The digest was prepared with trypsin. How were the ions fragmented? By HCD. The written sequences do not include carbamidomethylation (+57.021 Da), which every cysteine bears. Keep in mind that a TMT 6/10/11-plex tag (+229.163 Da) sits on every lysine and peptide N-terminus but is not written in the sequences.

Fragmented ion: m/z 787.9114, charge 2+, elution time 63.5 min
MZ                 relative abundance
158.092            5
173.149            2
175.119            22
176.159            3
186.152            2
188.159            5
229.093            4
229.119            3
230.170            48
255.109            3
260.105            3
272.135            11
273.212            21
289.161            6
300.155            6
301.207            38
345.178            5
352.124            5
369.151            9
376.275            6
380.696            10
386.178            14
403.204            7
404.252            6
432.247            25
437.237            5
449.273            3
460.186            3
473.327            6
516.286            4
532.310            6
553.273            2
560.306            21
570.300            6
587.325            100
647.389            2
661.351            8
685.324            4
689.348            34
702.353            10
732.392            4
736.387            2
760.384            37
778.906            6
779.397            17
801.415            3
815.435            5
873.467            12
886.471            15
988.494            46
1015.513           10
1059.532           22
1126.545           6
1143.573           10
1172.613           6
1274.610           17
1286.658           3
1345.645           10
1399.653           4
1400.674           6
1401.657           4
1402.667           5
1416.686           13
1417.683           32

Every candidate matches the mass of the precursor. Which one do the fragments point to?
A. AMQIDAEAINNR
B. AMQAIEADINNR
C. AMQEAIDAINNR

Choice C, AMQEAIDAINNR. Matches among the b and y ions: 15 for A, 15 for B and 21 for C.

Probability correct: 99%
Peak annotations:
- y1-NH3, 158.092
- y1, 175.119
- int. NN, 229.093
- int. ID, 229.119
- tag ion, 230.170
- int. MQ, 260.105
- y2-NH3, 272.135
- a1, 273.212
- y2, 289.161
- int. AID, 300.155
- b1, 301.207
- y3-NH3, 386.178
- y3, 403.204
- a2, 404.252
- b2, 432.247
- int. MQEA, 460.186
- y4, 516.286
- a3, 532.310
- b3, 560.306
- y5-NH3, 570.300
- y5, 587.325
- a4, 661.351
- y6-NH3, 685.324
- b4, 689.348
- y6, 702.353
- a5, 732.392
- b5, 760.384
- precursor-H2O^2+, 778.906
- precursor-NH3^2+, 779.397
- y7, 815.435
- b6, 873.467
- y8, 886.471
- b7, 988.494
- y9, 1015.513
- b8, 1059.532
- y10-NH3, 1126.545
- y10, 1143.573
- b9, 1172.613
- y11, 1274.610
- b10, 1286.658